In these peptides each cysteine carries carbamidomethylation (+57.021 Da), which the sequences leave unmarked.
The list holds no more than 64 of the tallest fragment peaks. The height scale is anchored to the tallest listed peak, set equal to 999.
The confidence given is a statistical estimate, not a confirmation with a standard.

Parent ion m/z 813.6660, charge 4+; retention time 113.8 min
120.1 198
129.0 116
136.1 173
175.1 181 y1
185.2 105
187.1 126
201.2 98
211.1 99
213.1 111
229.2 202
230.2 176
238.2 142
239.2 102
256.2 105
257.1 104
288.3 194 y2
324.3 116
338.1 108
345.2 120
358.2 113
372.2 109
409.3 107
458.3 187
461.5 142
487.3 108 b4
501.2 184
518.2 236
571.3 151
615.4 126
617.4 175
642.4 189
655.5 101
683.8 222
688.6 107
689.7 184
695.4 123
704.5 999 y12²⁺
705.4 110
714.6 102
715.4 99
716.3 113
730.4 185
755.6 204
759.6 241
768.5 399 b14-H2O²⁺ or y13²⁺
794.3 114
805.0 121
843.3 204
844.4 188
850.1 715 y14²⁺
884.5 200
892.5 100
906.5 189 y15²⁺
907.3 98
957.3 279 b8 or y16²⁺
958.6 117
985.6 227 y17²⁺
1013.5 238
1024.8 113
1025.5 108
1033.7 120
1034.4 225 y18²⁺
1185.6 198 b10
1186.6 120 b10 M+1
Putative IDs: {"YPLLLDELLDPGTLYQPTATDAYRDELR": "near certain"}
PTMs: none | Chemical formula: C147H227N35O48 | Calculated mass: 3250.6398 Da | Precursor error: -1.5 ppm | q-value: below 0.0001 | Observed mass: 3250.635 Da

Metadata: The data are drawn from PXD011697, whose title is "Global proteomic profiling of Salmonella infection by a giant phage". The analysed material came from Salmonella phage SPN3US. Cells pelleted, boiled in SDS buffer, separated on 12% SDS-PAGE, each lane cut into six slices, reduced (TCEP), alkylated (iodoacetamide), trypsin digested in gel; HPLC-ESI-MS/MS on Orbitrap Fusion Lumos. Recorded for this sample: material: cells; medium: M9CA medium with glucose. Peptides were produced with trypsin as the protease. MS used: Orbitrap Fusion Lumos. Fragments were measured at unit resolution, so match them within 0.5 m/z.